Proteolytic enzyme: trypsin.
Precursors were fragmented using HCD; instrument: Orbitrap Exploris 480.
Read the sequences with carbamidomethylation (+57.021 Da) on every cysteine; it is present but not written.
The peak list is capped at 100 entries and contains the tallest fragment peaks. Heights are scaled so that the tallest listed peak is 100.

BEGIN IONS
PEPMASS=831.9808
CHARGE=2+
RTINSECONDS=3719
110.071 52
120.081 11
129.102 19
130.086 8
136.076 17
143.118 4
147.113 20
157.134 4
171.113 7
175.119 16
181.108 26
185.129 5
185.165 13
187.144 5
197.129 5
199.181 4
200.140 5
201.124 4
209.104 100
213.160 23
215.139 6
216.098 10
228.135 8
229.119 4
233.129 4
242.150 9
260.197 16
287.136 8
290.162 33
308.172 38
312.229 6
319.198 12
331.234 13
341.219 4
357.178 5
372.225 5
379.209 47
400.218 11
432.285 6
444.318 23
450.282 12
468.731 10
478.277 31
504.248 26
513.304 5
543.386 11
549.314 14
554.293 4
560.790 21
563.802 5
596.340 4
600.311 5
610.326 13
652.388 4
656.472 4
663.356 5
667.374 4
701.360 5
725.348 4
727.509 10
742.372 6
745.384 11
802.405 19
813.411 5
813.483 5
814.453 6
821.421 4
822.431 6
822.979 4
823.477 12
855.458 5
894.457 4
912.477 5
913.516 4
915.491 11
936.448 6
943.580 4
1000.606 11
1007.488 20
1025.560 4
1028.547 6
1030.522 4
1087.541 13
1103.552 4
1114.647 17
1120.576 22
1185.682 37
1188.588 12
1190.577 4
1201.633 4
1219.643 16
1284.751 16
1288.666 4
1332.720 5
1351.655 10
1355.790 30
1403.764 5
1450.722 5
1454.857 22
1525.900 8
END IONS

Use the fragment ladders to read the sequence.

The precursor ion at m/z 831.9808 carries charge 2+, so its neutral mass is 1661.947 Da.

Series: y; read from: C-terminus; start: water plus a proton (19.018):
y1 147.113: +128.095 = K
y2 260.197: +113.084 = L/I
y3 331.234: +71.037 = A
y4 444.318: +113.084 = L/I
y5 543.386: +99.068 = V
y6 656.472: +113.086 = L/I
y7 727.509: +71.037 = A
y9 943.580: +216.071 = a gap that could be D + T, or E + S
y10 1000.606: +57.026 = G
y11 1114.647: +114.041 = N
y12 1185.682: +71.035 = A
y13 1284.751: +99.069 = V
y14 1355.790: +71.039 = A
y15 1454.857: +99.067 = V
y16 1525.900: +71.043 = A
Interval from the last y ion to the full peptide (MH+): 137.05 = H

b ions: N-terminus first, starting mass one proton (1.007):
b2 209.104: +208.097 = a gap that could be A + H
b3 308.172: +99.068 = V
b4 379.209: +71.037 = A
b5 478.277: +99.068 = V
b6 549.314: +71.037 = A
b7 663.356: +114.042 = N
b9 821.421: +158.065 = a gap that could be A + S, or G + T
b10 936.448: +115.027 = D
b11 1007.488: +71.040 = A
b12 1120.576: +113.088 = L/I
b13 1219.643: +99.067 = V
b14 1332.720: +113.077 = L/I
b15 1403.764: +71.044 = A
Whole peptide (MH+, less water) minus the last b ion: 241.18 = a gap that could be K + L/I

Between the cleavages of b 821.421 and y 943.580, by the precursor mass: 101.04 = T

The peptide HAVAVANGTDALVLALK is the match, with a theoretical mass of 1661.946 Da. These steps cannot tell L from I.

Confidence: 99%
Peak identities: 110.071 -> immonium H; 129.102 -> y1-H2O+; 130.086 -> y1-NH3+; 143.118 -> int AV-CO; 147.113 -> y1+; 157.134 -> int AL-CO; 171.113 -> int AV; 181.108 -> a2+; 185.129 -> int AL; 209.104 -> b2+; 242.150 -> int AVA; 260.197 -> y2+; 290.162 -> b3-H2O+; 308.172 -> b3+; 331.234 -> y3+; 341.219 -> int AVAV; 379.209 -> b4+; 444.318 -> y4+; 450.282 -> a5+; 468.731 -> b10++; 478.277 -> b5+; 504.248 -> b11++; 543.386 -> y5+; 549.314 -> b6+; 560.790 -> b12++; 610.326 -> b13++; 656.472 -> y6+; 663.356 -> b7+; 727.509 -> y7+; 821.421 -> b9+; 822.979 -> p-H2O++; 936.448 -> b10+; 943.580 -> y9+; 1000.606 -> y10+; 1007.488 -> b11+; 1103.552 -> b12-NH3+; 1114.647 -> y11+; 1120.576 -> b12+; 1185.682 -> y12+; 1201.633 -> b13-H2O+; 1219.643 -> b13+; 1284.751 -> y13+; 1332.720 -> b14+; 1355.790 -> y14+; 1403.764 -> b15+; 1454.857 -> y15+; 1525.900 -> y16+
Probable second peptide in the scan: VLVYTGDLGPASDLSR, charge 2, m/z 831.94; its peaks: 175.119 -> y1+; 213.160 -> b2+; 312.229 -> b3+; 745.384 -> y7+; 802.405 -> y8+; 915.491 -> y9+; 1030.522 -> y10+; 1087.541 -> y11+; 1188.588 -> y12+; 1351.655 -> y13+; 1450.722 -> y14+